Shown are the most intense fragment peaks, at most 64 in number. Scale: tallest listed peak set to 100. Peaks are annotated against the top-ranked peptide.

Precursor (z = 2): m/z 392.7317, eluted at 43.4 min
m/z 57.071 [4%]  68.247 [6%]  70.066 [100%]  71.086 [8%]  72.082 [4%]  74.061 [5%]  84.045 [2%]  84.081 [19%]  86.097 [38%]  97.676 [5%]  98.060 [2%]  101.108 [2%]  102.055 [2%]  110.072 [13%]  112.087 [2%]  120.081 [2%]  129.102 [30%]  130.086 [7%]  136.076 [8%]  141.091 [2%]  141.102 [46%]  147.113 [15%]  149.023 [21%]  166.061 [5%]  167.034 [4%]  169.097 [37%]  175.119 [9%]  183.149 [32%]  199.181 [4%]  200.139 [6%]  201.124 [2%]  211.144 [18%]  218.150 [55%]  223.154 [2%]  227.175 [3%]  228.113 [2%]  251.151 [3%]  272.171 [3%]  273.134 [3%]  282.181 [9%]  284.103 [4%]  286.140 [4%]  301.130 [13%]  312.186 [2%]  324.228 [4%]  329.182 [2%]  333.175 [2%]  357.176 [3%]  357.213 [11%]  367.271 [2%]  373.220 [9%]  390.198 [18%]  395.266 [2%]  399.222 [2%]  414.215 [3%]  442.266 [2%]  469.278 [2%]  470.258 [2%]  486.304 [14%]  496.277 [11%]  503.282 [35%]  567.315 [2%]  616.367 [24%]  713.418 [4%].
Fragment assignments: 70.066 is imm P; 84.081 is imm K-17; 86.097 is imm L/I; 101.108 is imm K; 129.102 is y1-18; 130.086 is y1-17; 141.102 is a2; 147.113 is y1; 169.097 is b2; 183.149 is internal PL-28; 199.181 is internal LL-28; 200.139 is y2-18; 201.124 is y2-17; 211.144 is internal PL; 218.150 is y2; 227.175 is internal LL; 282.181 is b3; 286.140 is internal LGD; 324.228 is internal PLL; 333.175 is y3; 357.176 is internal LGDA; 357.213 is y7^2+; 367.271 is a4; 390.198 is y4; 395.266 is b4; 399.222 is internal LLGD; 496.277 is internal PLLGD; 503.282 is y5; 567.315 is b6; 616.367 is y6; 713.418 is y7
Hits:
1. APLLGDAK: 0.99
Modifications: none; Error: -0.3 ppm; Cleavages seen: 7 of 7; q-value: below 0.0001; Organism: Leishmania tarentolae

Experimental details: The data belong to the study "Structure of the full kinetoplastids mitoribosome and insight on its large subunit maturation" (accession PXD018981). Organisms in this study: Leishmania tarentolae and Trypanosoma cruzi cruzi. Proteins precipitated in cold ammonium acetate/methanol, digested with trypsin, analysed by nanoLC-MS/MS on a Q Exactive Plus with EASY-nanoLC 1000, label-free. The proteins were cleaved with trypsin. Fragmentation: HCD.